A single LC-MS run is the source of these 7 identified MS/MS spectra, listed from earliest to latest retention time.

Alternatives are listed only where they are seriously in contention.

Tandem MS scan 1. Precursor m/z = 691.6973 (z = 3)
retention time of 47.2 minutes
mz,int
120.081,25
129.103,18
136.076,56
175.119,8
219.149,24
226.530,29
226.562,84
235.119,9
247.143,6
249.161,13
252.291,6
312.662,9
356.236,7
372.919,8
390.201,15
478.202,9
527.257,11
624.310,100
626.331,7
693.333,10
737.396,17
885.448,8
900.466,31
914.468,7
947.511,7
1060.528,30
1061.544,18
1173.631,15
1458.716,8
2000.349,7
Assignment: VFGALKGASDGGIYIPHNEK (fairly confident)
Chemical formula: C94H145N25O28
Theoretical neutral mass: 2072.0691 Da
Mass error: +0.5 ppm
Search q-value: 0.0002
Labelled peaks: 120.08 [immonium F]; 129.10 [y1-H2O]; 136.08 [immonium Y]; 219.15 [a2]; 235.12 [internal PH]; 247.14 [b2]; 312.66 [y5^2]; 390.20 [y3]; 478.20 [internal PHNE]; 527.26 [y4]; 624.31 [y5]; 737.40 [y6]; 885.45 [y17^2]; 900.47 [y7]; 1060.53 [b12]; 1173.63 [b13]

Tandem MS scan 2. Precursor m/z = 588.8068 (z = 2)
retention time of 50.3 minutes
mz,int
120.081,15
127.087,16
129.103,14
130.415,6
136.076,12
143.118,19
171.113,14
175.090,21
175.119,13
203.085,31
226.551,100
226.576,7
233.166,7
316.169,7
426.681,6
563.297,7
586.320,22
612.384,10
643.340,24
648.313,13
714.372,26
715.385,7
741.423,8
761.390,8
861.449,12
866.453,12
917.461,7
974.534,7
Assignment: AMLFAGPPSTGK (fairly confident)
Chemical formula: C53H85N13O15S
Theoretical neutral mass: 1175.6009 Da
Mass error: -1.6 ppm
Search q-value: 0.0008
Labelled peaks: 120.08 [immonium F]; 129.10 [y1-H2O]; 175.09 [a2]; 203.09 [b2]; 316.17 [b3]; 586.32 [y6]; 643.34 [y7]; 714.37 [y8]; 861.45 [y9]; 974.53 [y10]

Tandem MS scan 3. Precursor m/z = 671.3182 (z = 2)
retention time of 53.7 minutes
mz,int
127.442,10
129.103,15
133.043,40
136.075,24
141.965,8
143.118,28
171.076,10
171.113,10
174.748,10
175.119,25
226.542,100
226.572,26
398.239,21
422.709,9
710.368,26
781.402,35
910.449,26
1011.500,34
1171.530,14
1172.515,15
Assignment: GIC[+57.0215]TEAGMYALR (confident)
Chemical formula: C56H92N16O18S2
Theoretical neutral mass: 1340.6217 Da
Mass error: +0.1 ppm
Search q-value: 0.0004
Labelled peaks: 133.04 [immonium C(cam)]; 136.08 [immonium Y]; 143.12 [a2]; 171.11 [b2]; 175.12 [y1]; 710.37 [y6]; 781.40 [y7]; 910.45 [y8]; 1011.50 [y9]; 1171.53 [y10]

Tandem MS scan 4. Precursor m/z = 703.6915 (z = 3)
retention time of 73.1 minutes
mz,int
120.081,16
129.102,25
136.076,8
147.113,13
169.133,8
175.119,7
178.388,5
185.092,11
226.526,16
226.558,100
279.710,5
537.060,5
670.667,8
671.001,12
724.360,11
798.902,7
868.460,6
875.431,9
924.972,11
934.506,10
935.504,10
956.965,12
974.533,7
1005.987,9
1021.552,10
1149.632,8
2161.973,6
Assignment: VPSTEM[+15.9949]EAVKSPLMGLFEK (fairly confident)
Chemical formula: C93H153N21O30S2
Theoretical neutral mass: 2108.0534 Da
Mass error: -0.3 ppm
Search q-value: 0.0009
Labelled peaks: 120.08 [immonium F]; 129.10 [y1-H2O]; 147.11 [y1]; 169.13 [a2]; 670.67 [y18^3]; 671.00 [y18^3 M+1]; 724.36 [y6]; 924.97 [y17-CH4SO^2]; 934.51 [y8]; 935.50 [y8 M+1]; 956.97 [y17^2]; 1021.55 [y9]; 1149.63 [y10]

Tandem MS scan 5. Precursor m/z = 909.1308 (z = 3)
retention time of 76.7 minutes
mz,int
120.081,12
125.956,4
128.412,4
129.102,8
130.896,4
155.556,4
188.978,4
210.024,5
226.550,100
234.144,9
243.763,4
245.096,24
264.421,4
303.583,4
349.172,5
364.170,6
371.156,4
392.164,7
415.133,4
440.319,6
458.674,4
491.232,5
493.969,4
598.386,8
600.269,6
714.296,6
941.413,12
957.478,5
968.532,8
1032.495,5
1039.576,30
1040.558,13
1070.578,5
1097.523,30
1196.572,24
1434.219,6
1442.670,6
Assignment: KVVISAPSADAPM[+15.9949]FVVGVNLDSYDSK (fairly confident)
Chemical formula: C121H193N29O40S
Theoretical neutral mass: 2724.3680 Da
Mass error: +0.9 ppm
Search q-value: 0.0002
Source protein: Glyceraldehyde-3-phosphate dehydrogenase (FOMPIDRAFT_1024445, S8FB90)
Protein positions: 117-142
Labelled peaks: 120.08 [immonium F]; 129.10 [y1-H2O]; 234.14 [y2]; 349.17 [y3]; 371.16 [internal PSAD]; 392.16 [internal PM[+15.9949]F]; 440.32 [b4]; 491.23 [internal PM[+15.9949]FV]; 598.39 [b6]; 714.30 [y6]; 941.41 [y8]; 968.53 [b10]; 1039.58 [b11]; 1097.52 [y10]; 1196.57 [y11]

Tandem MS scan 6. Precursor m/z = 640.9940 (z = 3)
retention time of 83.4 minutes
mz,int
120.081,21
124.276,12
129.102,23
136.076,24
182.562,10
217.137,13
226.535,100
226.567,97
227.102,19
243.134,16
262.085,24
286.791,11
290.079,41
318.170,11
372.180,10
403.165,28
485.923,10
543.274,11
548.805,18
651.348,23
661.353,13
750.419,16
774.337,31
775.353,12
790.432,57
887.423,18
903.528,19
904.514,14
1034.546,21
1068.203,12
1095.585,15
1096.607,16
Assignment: C[+57.0215]ELIEEIMIGEDKLTK (fairly confident)
Chemical formula: C82H141N19O29S2
Theoretical neutral mass: 1919.9584 Da
Mass error: +0.9 ppm
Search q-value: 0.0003
Labelled peaks: 129.10 [y1-H2O]; 262.09 [a2]; 290.08 [b2]; 372.18 [internal IEE]; 403.17 [b3]; 774.34 [b6]; 790.43 [y7]; 887.42 [b7]; 903.53 [y8]; 1034.55 [y9]

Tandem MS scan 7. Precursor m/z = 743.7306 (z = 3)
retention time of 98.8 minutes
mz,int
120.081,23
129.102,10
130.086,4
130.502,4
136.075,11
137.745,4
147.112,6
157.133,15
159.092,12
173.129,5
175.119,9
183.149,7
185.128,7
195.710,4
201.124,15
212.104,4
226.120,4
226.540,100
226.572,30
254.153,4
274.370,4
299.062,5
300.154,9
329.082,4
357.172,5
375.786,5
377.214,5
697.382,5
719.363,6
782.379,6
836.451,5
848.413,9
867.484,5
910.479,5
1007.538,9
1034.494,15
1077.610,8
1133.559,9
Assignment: ALDLGAVETLIVWENLDTTR (fairly confident)
Chemical formula: C99H161N25O33
Theoretical neutral mass: 2228.1689 Da
Mass error: +0.5 ppm
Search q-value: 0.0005
Source protein: eRF1/Pelota-like N-terminal domain-containing protein (FOMPIDRAFT_1023889, S8FP44)
Protein positions: 309-328
Labelled peaks: 157.13 [a2]; 159.09 [immonium W]; 175.12 [y1]; 185.13 [b2]; 300.15 [b3]; 377.21 [y3]; 719.36 [y6]; 848.41 [y7]; 1034.49 [y8]; 1133.56 [y9]

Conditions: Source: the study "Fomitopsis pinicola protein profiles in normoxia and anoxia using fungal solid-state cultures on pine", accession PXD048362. Organism: Fomitopsis pinicola. Proteins run briefly into SDS-PAGE, excised as a single band, trypsin digested; peptides analysed by LC-MS/MS on an Orbitrap (Q-Exactive HF / Exploris 480). Protease for the digest: trypsin. MS used: Orbitrap Exploris 480.